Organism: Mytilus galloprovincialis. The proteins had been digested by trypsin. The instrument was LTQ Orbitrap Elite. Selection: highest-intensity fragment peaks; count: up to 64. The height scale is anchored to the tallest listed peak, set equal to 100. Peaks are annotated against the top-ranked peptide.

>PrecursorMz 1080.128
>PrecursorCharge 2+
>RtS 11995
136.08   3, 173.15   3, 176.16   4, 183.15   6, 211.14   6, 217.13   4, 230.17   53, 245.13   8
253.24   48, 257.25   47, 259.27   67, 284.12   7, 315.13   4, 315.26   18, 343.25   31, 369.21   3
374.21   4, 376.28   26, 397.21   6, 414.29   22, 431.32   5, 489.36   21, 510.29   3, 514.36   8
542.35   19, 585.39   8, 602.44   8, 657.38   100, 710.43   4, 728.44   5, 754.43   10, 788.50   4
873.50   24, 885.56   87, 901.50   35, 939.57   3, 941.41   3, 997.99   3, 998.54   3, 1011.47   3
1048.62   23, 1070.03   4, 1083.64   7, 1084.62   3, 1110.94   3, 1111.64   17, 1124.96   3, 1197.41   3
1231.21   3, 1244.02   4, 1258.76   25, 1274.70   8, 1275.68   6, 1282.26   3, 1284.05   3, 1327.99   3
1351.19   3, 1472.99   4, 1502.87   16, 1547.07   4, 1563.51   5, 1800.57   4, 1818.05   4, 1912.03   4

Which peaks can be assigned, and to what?
376.28 = y1, 489.36 = y2, 602.44 = y3, 788.50 = y5, 885.56 = y6, 1048.62 = y7, 1258.76 = y9, 343.25 = b1, 414.29 = b2, 542.35 = b3, 657.38 = b4, 754.43 = b5, 901.50 = b6, 998.54 = b7, 1111.64 = b8, 1274.70 = b9, 315.26 = a1, 514.36 = a3, 873.50 = a6, 1083.64 = a8, 183.15 = int PL-CO, 211.14 = int PL, 217.13 = int PF-CO, 245.13 = int PF, 284.12 = int PGE, 315.13 = int AQD, 374.21 = int PLY, 397.21 = int PGEI, 510.29 = int PGEIL, 136.08 = Imm-Y, 230.17 = cleaved tag

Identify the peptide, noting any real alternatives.
[TMT6plex]-LAQDPFPLYPGEILK[TMT6plex]
Chance of being right: 99%

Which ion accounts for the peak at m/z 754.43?
m/z 754.43: b5, the first 5 residues (LAQDP), charge 1+.

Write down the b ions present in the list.
b1, b2, b3, b4, b5, b6, b7, b8 and b9.

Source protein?
Major vault protein (MGAL_10B032723, A0A8B6C603), residues 144 to 158 (not unique: other genes encoding it, 1).

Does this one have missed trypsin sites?
It has none.